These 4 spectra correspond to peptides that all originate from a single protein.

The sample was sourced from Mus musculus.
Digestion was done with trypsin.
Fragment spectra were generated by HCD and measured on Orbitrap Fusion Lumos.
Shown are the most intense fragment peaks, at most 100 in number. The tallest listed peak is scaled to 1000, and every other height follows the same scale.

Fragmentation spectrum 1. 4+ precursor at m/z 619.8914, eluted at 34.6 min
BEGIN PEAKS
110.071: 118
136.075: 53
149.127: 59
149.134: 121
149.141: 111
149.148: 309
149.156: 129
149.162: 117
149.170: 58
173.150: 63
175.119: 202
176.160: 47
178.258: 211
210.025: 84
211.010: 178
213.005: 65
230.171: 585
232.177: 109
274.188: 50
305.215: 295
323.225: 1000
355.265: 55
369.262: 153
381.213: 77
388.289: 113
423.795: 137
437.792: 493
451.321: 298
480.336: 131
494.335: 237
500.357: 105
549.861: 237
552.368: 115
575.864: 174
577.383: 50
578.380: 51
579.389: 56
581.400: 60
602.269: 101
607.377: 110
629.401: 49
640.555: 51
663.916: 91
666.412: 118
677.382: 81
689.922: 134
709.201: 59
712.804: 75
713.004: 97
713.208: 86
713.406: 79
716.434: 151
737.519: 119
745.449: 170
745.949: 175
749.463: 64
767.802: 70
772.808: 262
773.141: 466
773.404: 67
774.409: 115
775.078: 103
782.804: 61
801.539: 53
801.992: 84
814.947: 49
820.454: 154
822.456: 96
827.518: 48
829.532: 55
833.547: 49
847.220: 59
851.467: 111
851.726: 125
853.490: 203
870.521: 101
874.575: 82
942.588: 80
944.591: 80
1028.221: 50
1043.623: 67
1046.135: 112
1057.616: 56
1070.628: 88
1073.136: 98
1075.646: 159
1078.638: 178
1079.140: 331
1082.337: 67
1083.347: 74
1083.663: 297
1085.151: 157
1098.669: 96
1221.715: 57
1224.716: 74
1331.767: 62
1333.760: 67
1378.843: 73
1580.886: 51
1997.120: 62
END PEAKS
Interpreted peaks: 110.071 (imm H); 136.075 (imm Y); 305.215 (tag ion); 369.262 (b1++); 437.792 (b2++); 451.321 (y1+); 494.335 (b3++); 549.861 (y4++); 552.368 (y2+); 575.864 (b4++); 607.377 (y5++); 663.916 (y6++); 666.412 (y3+); 689.922 (b6++); 737.519 (b1+); 745.449 (y7++); 745.949 (y7++ isotope); 801.992 (y8++); 870.521 (y9++); 874.575 (b2+); 1378.843 (b6+)
Candidates, best first: {"(+304.21)-K(+304.21)HIYIDK(+304.21)NTK(+304.21)": "near certain"}

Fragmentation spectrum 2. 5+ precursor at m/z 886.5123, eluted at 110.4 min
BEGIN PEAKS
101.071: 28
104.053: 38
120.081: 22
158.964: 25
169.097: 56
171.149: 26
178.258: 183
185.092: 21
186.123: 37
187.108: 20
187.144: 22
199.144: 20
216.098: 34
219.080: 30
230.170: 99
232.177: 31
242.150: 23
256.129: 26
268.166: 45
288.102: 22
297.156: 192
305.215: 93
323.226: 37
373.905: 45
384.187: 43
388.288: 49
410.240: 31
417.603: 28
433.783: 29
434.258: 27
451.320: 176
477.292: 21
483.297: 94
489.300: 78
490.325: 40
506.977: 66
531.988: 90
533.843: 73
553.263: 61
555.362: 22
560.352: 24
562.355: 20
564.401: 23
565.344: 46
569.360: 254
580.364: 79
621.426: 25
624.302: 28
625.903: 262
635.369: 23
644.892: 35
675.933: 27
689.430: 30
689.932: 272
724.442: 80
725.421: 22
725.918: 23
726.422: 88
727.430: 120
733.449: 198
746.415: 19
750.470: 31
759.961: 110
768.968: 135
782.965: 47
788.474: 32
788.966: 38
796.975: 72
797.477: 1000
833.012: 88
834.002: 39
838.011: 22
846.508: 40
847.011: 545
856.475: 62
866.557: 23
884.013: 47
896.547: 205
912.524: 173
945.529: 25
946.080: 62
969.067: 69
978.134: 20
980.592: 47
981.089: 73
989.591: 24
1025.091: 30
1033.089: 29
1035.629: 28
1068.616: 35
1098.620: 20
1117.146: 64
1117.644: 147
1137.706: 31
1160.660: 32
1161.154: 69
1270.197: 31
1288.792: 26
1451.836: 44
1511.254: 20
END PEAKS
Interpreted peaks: 101.071 (imm Q); 104.053 (imm M); 120.081 (imm F); 169.097 (int. PA); 171.149 (int. VV-CO); 185.092 (int. SP); 187.108 (int. VS); 199.144 (int. VV); 216.098 (int. QS); 219.080 (int. SM); 242.150 (int. LQ); 256.129 (int. SPA); 297.156 (int. PAQ); 305.215 (tag ion); 384.187 (int. SPAQ); 410.240 (int. PAQL); 433.783 (b2++); 434.258 (b1+); 451.320 (y1+); 490.325 (b3++); 533.843 (b4++); 560.352 (b5-H2O++); 562.355 (y2-H2O+); 569.360 (b5++); 580.364 (y2+); 625.903 (b6++); 644.892 (y5++); 689.932 (b7++); 724.442 (b8-H2O++); 725.421 (int. YK(+304.21)E); 726.422 (y6++); 727.430 (y3+); 733.449 (b8++); 759.961 (b9-H2O++); 768.968 (b9++); 782.965 (y7++); 788.474 (b10-H2O++); 788.966 (b10-NH3++); 797.477 (b10++); 838.011 (b11-H2O++); 847.011 (b11++); 856.475 (y4+); 866.557 (b2+); 884.013 (y9++); 896.547 (b12++); 912.524 (y10++); 946.080 (b13++); 969.067 (y11++); 980.592 (b14-H2O++); 981.089 (b14-NH3++); 989.591 (b14++); 1033.089 (y12++); 1068.616 (y13++); 1117.146 (y14++); 1117.644 (y14++ isotope); 1137.706 (b5+); 1160.660 (y15++); 1161.154 (y15++ isotope); 1451.836 (y6+)
Candidates, best first: {"(+304.21)-EK(+304.21)ISALQSAGVVVSMSPAQLGTTIYK(+304.21)EFEK(+304.21)": "near certain"}

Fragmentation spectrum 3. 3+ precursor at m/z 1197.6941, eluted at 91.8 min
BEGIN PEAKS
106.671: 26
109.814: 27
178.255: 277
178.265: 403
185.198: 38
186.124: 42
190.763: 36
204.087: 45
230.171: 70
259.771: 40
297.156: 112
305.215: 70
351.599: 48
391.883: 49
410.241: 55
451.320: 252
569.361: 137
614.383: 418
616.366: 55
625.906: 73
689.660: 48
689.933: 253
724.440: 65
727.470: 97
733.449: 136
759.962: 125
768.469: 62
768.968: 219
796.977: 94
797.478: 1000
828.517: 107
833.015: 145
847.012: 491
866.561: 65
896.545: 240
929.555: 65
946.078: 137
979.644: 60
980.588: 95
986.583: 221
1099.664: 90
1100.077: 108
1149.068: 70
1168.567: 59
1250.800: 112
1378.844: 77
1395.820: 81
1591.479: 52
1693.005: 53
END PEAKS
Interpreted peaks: 297.156 (int. PAQ); 305.215 (tag ion); 410.241 (int. PAQL); 451.320 (y1+); 569.361 (b5++); 614.383 (y2+); 625.906 (b6++); 689.933 (b7++); 724.440 (b8-H2O++); 727.470 (y3+); 733.449 (b8++); 759.962 (b9-H2O++); 768.968 (b9++); 797.478 (b10++); 828.517 (y4+); 847.012 (b11++); 866.561 (b2+); 896.545 (b12++); 929.555 (y5+); 946.078 (b13++); 979.644 (b3+); 980.588 (b14-H2O++); 986.583 (y6+); 1099.664 (y7+); 1250.800 (b6+); 1378.844 (b7+); 1395.820 (y10+); 1693.005 (b11+)
Candidates, best first: {"(+304.21)-EK(+304.21)ISALQSAGVVVSMSPAQLGTTIYK(+304.21)": "near certain"}

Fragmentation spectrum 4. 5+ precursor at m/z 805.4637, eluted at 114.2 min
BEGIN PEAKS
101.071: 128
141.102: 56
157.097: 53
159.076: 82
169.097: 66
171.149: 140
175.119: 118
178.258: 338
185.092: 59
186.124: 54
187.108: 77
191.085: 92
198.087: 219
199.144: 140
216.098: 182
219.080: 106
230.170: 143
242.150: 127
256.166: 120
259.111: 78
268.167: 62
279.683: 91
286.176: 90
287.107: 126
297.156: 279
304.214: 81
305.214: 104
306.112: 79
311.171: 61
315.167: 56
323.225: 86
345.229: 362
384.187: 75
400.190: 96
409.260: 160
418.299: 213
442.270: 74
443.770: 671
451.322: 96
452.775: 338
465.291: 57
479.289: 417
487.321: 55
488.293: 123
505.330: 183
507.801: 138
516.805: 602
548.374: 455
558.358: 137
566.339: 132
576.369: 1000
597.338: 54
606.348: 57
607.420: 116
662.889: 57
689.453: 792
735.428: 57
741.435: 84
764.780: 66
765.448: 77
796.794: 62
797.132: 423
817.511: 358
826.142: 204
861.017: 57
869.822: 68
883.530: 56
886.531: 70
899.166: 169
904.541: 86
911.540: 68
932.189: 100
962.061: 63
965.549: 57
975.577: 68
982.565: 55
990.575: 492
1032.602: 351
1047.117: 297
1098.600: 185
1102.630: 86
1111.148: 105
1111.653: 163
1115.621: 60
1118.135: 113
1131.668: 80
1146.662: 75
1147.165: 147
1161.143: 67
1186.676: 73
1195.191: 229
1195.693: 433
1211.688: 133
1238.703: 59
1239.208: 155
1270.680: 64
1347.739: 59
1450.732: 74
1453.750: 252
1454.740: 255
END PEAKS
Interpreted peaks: 101.071 (imm Q); 141.102 (int. PA-CO); 157.097 (int. GV); 159.076 (int. SA); 169.097 (int. PA); 171.149 (int. VV-CO); 175.119 (y1+); 185.092 (int. SP); 187.108 (int. VS); 191.085 (int. SM-CO); 198.087 (int. QS-H2O); 199.144 (int. VV); 216.098 (int. QS); 219.080 (int. SM); 242.150 (int. LQ); 256.166 (int. GVV); 268.167 (int. VVS-H2O); 286.176 (int. VVS); 297.156 (int. PAQ); 304.214 (y2++); 305.214 (tag ion); 306.112 (int. SMS); 315.167 (int. SAGV); 384.187 (int. SPAQ); 418.299 (b1+); 442.270 (y4++); 487.321 (b2-H2O+); 505.330 (b2+); 548.374 (a3+); 558.358 (b3-H2O+); 576.369 (b3+); 607.420 (y2+); 689.453 (b4+); 764.780 (y14+++); 797.132 (y15+++); 817.511 (b5+); 826.142 (y16+++); 861.017 (y8++); 869.822 (y17+++); 883.530 (y4+); 886.531 (b6-H2O+); 904.541 (b6+); 911.540 (y9++); 962.061 (y10++); 975.577 (b7+); 990.575 (y11++); 1032.602 (b8+); 1047.117 (y12++); 1102.630 (y13-NH3++); 1111.148 (y13++); 1111.653 (y13++ isotope); 1131.668 (b9+); 1146.662 (y14++); 1147.165 (y14++ isotope); 1186.676 (y15-NH3++); 1195.191 (y15++); 1195.693 (y15++ isotope); 1238.703 (y16++); 1239.208 (y16++ isotope); 1347.739 (y18++)
Candidates, best first: {"(+304.21)-ISALQSAGVVVSMSPAQLGTTIYK(+304.21)EFEK(+304.21)R": "near certain"}

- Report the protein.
  Succinate--CoA ligase [ADP/GDP-forming] subunit alpha, mitochondrial (Suclg1, Q9WUM5).

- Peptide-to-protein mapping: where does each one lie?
  KHIYIDKNTK (48-57), EKISALQSAGVVVSMSPAQLGTTIYK (313-338), EKISALQSAGVVVSMSPAQLGTTIYKEFEK (313-342), ISALQSAGVVVSMSPAQLGTTIYKEFEKR (315-343).

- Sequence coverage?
  The peptides include 41 of the 346 residues of the protein (12%).